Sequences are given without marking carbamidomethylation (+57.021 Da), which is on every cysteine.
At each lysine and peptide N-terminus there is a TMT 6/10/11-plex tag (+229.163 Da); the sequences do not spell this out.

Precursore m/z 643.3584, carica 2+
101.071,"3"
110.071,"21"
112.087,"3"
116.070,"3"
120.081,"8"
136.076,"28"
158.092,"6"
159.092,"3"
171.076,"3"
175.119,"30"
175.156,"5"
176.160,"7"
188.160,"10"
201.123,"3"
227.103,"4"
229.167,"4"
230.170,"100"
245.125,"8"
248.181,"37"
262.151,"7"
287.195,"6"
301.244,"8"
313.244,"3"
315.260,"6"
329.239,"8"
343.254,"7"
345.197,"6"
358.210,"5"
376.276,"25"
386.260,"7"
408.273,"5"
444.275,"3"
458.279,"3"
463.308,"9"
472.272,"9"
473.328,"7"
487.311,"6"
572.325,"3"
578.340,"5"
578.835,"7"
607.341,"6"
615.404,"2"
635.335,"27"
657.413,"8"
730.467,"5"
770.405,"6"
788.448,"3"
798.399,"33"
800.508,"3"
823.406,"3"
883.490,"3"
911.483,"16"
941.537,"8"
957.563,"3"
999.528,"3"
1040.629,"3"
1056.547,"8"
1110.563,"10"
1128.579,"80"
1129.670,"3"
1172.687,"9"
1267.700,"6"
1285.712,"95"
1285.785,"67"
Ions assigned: 175.119 y1 | 262.151 y2 | 999.528 y9 | 287.195 b1 | 472.272 b4 | 635.335 b5 | 798.399 b6 | 911.483 b7 | 158.092 y1-17 | 245.125 y2-17 | 358.210 y3-17 | 444.275 a4 | 607.341 a5 | 770.405 a6 | 883.490 a7 | 1285.712 precursor | 112.087 immonium R-17 | 136.076 immonium Y | 230.170 cleaved tag
Likeliest peptide: GGGAYYLISR
Match probability: 99%
Formula: C56[13C]4H93N14[15N]O16
Calculated monoisotopic mass: 1284.7029 Da
Share of listed intensity explained: 47%
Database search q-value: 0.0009
Order not fixed by the main ion series: G2-A4

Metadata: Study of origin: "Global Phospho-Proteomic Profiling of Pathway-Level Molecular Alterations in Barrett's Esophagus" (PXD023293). Sample: Homo sapiens. The sample: material: esophageal biopsy; multiplexed: Barrett's esophagus, paired adjacent normal and non-Barrett's control biopsies. enzyme=trypsin. The spectra were recorded on Q Exactive HF-X. Note that fragments of known charge are reported as if singly charged.